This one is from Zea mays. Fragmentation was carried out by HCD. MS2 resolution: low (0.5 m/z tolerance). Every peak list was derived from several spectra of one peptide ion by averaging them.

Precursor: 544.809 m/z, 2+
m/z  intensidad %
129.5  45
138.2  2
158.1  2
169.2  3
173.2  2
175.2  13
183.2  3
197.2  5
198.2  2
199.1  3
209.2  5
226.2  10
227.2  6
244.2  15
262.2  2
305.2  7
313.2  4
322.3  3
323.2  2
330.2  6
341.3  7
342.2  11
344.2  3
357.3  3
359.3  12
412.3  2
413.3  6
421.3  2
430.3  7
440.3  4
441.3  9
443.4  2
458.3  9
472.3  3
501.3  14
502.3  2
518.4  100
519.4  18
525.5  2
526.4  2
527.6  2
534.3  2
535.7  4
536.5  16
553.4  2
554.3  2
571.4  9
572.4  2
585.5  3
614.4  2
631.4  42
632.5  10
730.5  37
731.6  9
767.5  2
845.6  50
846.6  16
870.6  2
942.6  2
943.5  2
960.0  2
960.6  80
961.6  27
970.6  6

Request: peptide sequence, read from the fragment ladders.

The precursor's neutral mass is 1087.603 Da, given m/z 544.809 and charge 2+.

For the y series, read from the C-terminus and start from water plus a proton (19.018):
y1 175.2: +156.2 = R
y2 322.3: +147.1 = F
y3 421.3: +99.0 = V
y4 518.4: +97.1 = P
y5 631.4: +113.0 = L/I
y6 730.5: +99.1 = V
y7 845.6: +115.1 = D
y8 960.6: +115.0 = D
Step from the last y ion to MH+: 128.0 = K/Q

b fragments, read from the N-terminus, starting with one proton (1.007):
b2 244.2: +243.2 = a gap that fits D + K/Q, or E + N, or G + W, or R + S (order open)
b3 359.3: +115.1 = D
b4 458.3: +99.0 = V
b5 571.4: +113.1 = L/I
b7 767.5: +196.1 = a gap that fits P + V (order open)
From the end of the b ladder to the whole peptide (MH+, less water): 303.1 = a gap that fits F + R, or M(+15.99) + R (order open)

matched_peptide = KDDVIPVFR; calculated_mass = 1087.603 Da. Note that the steps do not separate L from I or K from Q.

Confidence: 99%
Fragment ions: 175.2 -> y1+ | 322.3 -> y2+ | 421.3 -> y3+ | 518.4 -> y4+ | 631.4 -> y5+ | 730.5 -> y6+ | 845.6 -> y7+ | 960.6 -> y8+ | 244.2 -> b2+ | 359.3 -> b3+ | 458.3 -> b4+ | 571.4 -> b5+ | 767.5 -> b7+ | 158.1 -> y1-NH3+ | 305.2 -> y2-NH3+ | 501.3 -> y4-NH3+ | 614.4 -> y5-NH3+ | 942.6 -> y8-H2O+ | 226.2 -> b2-H2O+ | 341.3 -> b3-H2O+ | 342.2 -> b3-NH3+ | 440.3 -> b4-H2O+ | 441.3 -> b4-NH3+ | 553.4 -> b5-H2O+ | 554.3 -> b5-NH3+ | 430.3 -> a4+ | 502.3 -> y4-NH3+ iso1 | 519.4 -> y4+ iso1 | 572.4 -> b5+ iso1 | 632.5 -> y5+ iso1 | 731.6 -> y6+ iso1 | 846.6 -> y7+ iso1 | 961.6 -> y8+ iso1